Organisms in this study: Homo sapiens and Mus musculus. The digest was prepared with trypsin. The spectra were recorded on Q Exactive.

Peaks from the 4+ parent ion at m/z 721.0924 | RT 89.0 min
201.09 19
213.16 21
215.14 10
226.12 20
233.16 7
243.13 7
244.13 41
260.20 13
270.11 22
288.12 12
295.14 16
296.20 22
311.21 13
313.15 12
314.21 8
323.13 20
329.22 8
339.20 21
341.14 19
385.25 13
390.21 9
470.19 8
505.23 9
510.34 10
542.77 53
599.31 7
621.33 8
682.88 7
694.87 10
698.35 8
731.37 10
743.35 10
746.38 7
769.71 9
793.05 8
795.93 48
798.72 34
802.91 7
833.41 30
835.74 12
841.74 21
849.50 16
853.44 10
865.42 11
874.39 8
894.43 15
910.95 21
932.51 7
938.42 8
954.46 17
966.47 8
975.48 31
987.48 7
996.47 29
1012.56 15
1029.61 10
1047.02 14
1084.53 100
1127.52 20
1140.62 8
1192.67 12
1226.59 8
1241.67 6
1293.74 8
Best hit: EASAESDVGKSSESEFTQYTTHHILK
Assignment confidence: confident, 99%
Mods: none
Calculated mass: 2880.3414 Da
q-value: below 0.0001
Protein match: Protein ITPRID2 (ITPRID2, P28290)
Taxon: Homo sapiens
Measured neutral mass: 2880.340 Da
Fragment annotation: 260.20 y2 | 510.34 y4 | 849.50 y7 | 1012.56 y8 | 1140.62 y9 | 1241.67 y10 | 621.33 y10++ | 694.87 y11++ | 802.91 y13++ | 910.95 y15++ | 954.46 y16++ | 1047.02 y18++ | 698.35 y18+++ | 731.37 y19+++ | 769.71 y20+++ | 798.72 y21+++ | 841.74 y22+++ | 865.42 y23+++ | 894.43 y24+++ | 201.09 b2 | 288.12 b3 | 270.11 b3-H2O | 341.14 b4-H2O | 470.19 b5-H2O